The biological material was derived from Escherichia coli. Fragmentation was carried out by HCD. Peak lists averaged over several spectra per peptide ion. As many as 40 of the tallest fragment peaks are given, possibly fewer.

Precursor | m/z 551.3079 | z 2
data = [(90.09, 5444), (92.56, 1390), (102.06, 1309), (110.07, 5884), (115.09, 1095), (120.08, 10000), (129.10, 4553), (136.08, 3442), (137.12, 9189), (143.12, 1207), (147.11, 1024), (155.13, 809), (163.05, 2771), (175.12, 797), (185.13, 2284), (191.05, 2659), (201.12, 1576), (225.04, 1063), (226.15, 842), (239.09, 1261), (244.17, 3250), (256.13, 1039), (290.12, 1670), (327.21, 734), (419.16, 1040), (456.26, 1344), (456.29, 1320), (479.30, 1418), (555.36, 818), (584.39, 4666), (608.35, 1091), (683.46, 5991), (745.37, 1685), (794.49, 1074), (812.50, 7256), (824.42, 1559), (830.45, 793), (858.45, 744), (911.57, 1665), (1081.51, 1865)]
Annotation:
ion	m/z
immonium E	102.06
y1-18	129.10
y1	147.11
a2	163.05
b2	191.05
y2-18	226.15
y2	244.17
b3	290.12
int. VAR	327.21
b4	419.16
int. EVAR	456.26
y8^2	456.29
y5	584.39
y6	683.46
b7	745.37
y7-18	794.49
y7	812.50
a8	830.45
b8	858.45
y8	911.57
Best candidate: SCVEVARLPK
Conf.: secure
Other possibilities: nothing close
Chemical formula: C47H84N14O14S
Intensity explained: 47%
Backbone bonds with an ion: 7 of 9
From protein: 2-iminobutanoate/2-iminopropanoate deaminase (ridA, P0AF93)
Residues: 106-115
Protein's organism: Escherichia coli
Residues the ladder does not order: S1-C2, A6-R7